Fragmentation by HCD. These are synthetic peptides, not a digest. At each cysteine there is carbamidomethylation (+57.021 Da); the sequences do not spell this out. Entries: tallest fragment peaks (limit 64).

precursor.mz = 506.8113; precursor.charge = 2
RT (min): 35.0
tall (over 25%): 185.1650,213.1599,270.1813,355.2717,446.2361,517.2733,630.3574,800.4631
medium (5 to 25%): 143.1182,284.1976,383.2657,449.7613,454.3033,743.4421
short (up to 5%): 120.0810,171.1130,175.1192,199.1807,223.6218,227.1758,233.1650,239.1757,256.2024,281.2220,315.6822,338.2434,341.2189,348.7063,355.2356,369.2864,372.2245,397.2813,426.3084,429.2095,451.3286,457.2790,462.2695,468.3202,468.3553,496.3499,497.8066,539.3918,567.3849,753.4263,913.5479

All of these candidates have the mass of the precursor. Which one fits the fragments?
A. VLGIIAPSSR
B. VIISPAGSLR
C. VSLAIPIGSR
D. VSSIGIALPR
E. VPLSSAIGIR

VLGIIAPSSR (A).

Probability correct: 0.99
Annotated peaks:
143.12: int(LG-28)
171.11: int(LG)
175.12: y1
185.17: a2
199.18: int(II-28)
213.16: b2
227.18: int(II)
270.18: b3
284.20: int(LGI)
315.68: y6^2+
355.24: int(GIIA)
355.27: a4
372.22: y7^2+
383.27: b4
397.28: int(LGII)
429.21: y4-17
446.24: y4
457.28: y9^2+
468.36: a5
496.35: b5
497.81: parent-18^2+
517.27: y5
539.39: a6
567.38: b6
630.36: y6
743.44: y7
800.46: y8
913.55: y9